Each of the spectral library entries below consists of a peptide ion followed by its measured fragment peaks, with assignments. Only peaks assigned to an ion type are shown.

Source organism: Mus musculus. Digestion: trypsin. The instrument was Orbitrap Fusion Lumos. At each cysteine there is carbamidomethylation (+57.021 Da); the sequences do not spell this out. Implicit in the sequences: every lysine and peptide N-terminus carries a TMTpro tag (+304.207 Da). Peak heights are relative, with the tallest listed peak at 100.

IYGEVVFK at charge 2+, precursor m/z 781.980
102.056:9 Imm-E
120.081:50 Imm-F
136.077:26 Imm-Y
187.071:8 int GE
305.216:80 intact tag
350.137:12 int YGE
390.304:56 a1
418.300:87 b1
451.321:73 y1
598.394:54 y2
638.384:11 b3
697.457:35 y3
767.432:100 b4
796.528:11 y4
838.502:19 a5
866.498:61 b5
965.570:36 b6
Certainty: high, 99%

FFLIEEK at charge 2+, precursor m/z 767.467
120.082:75 Imm-F
305.216:68 intact tag
424.291:48 a1
451.324:42 y1
452.286:97 b1
571.360:32 a2
580.370:25 y2
599.354:90 b2
684.447:22 a3
709.410:48 y3
712.439:100 b3
822.493:25 y4
825.525:38 b4
1083.613:21 b6
Certainty: high, 99%

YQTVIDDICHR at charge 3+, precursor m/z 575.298
101.071:23 Imm-Q
110.072:61 Imm-H
112.087:6 Imm-R-NH3
136.076:17 Imm-Y
158.093:7 y1-NH3
173.130:11 int TV-CO
175.120:63 y1
201.125:10 int TV
229.120:7 int ID
295.153:14 y2-NH3
298.099:10 int CH
305.216:26 intact tag
312.180:14 y2
344.148:10 int IDD
350.663:5 y5^2
440.282:22 a1
455.182:13 y3-NH3
468.280:100 b1
472.210:25 y3
568.346:11 a2
585.294:53 y4
596.339:83 b2
669.389:15 a3
679.378:63 b3-H2O
683.300:6 y5-NH3
697.387:87 b3
700.322:43 y5
768.464:8 a4
779.429:4 b4-NH3
796.453:16 b4
797.345:4 y6-H2O
798.325:7 y6-NH3
815.349:74 y6
911.408:6 y7-NH3
928.436:66 y7
1027.511:11 y8
1128.549:4 y9
Certainty: high, 99%

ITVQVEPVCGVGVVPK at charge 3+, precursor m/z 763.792
101.072:4 Imm-Q
157.098:2 int GV
169.134:13 int PV-CO
197.129:9 int PV
218.060:7 int CG
228.135:2 int VQ
229.120:3 int VE
256.167:2 int VGV
274.691:7 y2^2
305.216:6 intact tag
313.188:2 int GVGV
317.130:9 int VCG
357.161:9 int PVC
374.152:5 int CGVG
390.306:3 a1
414.183:7 int PVCG
418.300:16 b1
451.322:17 y1
501.339:4 b2-H2O
513.252:2 int PVCGV
519.349:18 b2
548.375:100 y2
570.272:3 int PVCGVG
600.404:5 b3-H2O
618.418:24 b3
647.444:18 y3
718.481:3 a4
746.477:51 b4
803.534:8 y5
817.554:2 a5
845.545:24 b5
946.592:4 a6
957.569:2 b6-NH3
974.589:60 b6
1071.640:2 b7
1170.708:6 b8
Certainty: high, 99%